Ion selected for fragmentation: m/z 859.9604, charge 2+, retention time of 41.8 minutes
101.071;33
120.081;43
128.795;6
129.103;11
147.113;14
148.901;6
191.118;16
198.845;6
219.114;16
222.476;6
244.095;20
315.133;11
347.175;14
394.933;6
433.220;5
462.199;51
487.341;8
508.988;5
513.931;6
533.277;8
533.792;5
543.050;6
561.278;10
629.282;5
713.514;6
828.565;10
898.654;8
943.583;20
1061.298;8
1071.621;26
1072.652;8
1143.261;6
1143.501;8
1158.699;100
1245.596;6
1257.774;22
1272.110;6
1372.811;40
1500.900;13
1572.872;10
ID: FAQDVSQDDLIRAIK - 99%
PTMs: none | Calculated monoisotopic mass: 1717.8999 Da | Error: +3.7 ppm | Share of listed intensity explained: 43% | Cleavages seen: 8 of 14 | Protein: Vacuolar-sorting protein SNF8 (SNF8, Q96H20) | Protein positions: 135-149 | Species: Homo sapiens
Fragment matches: 147.113 -> y1; 487.341 -> y4; 713.514 -> y6; 1071.621 -> y9; 219.114 -> b2; 347.175 -> b3; 462.199 -> b4; 561.278 -> b5; 129.103 -> y1-H2O; 191.118 -> a2; 533.277 -> a5; 315.133 -> int AQD; 101.071 -> immonium Q; 120.081 -> immonium F

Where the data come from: Organism: Homo sapiens. The protease here was trypsin. Ions fragmented via HCD.